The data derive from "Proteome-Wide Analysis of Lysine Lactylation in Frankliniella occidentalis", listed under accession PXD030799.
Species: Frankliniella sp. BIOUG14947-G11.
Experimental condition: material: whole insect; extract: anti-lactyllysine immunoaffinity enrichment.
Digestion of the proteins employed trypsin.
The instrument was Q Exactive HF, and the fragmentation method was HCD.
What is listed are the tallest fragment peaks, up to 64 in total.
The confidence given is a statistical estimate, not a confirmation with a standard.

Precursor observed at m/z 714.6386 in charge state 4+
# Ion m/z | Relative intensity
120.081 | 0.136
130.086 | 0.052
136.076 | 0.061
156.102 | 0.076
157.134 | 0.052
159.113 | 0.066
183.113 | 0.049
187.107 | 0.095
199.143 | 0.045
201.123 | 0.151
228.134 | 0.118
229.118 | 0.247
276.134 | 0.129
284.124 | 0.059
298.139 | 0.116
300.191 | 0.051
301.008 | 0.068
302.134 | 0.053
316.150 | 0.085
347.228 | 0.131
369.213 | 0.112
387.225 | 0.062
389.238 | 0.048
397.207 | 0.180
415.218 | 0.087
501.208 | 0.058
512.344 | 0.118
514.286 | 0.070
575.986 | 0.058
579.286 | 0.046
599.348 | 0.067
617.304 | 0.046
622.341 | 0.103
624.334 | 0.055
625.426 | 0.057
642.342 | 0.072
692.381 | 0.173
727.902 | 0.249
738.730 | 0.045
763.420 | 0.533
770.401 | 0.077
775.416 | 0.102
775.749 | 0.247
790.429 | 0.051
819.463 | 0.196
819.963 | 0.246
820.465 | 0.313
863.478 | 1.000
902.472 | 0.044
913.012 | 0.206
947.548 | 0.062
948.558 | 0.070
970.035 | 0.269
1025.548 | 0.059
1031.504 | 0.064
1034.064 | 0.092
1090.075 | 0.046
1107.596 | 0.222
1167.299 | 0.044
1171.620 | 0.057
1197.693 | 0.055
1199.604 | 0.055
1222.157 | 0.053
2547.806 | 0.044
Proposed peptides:
1) LDSVVQFQNVSLAAGEHLKPEFVK[+72.0211]K [85%]
2) something unlisted [15%]
Molecular formula: C130H207N33O39; Calculated monoisotopic mass: 2854.5229 Da; Error: +0.8 ppm; Intensity explained: 79%; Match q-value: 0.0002; Protein: Glutathione S-transferase 1 isoform X3 (LOC113214303, A0A9C6XW92); Observed mass: 2854.525 Da
Ion assignments:
120.081,Imm-F
130.086,y1-NH3
159.113,int(SV-CO)
187.107,int(SV)
199.143,int(VV)
201.123,a2
228.134,int(VQ)
229.118,b2
276.134,int(QF)
284.124,int(DSV-H2O)
298.139,b3-H2O
300.191,int(VK[+72.0211])
302.134,int(DSV)
316.150,b3
347.228,y2
387.225,a4
397.207,b4-H2O
415.218,b4
514.286,b5
575.986,y15 3+
599.348,y9 2+
624.334,b6-H2O
642.342,b6
692.381,y11 2+
727.902,y12 2+
738.730,y19 3+
763.420,y13 2+
819.463,y6
819.963,y14 2+
820.465,y14 2+ iso1
863.478,y15 2+
913.012,y16 2+
947.548,y7
948.558,y7 iso1
970.035,y17 2+
1025.548,y18-NH3 2+
1031.504,b9
1034.064,y18 2+
1107.596,y19 2+
1171.620,y20 2+
1197.693,y9
1199.604,b11-H2O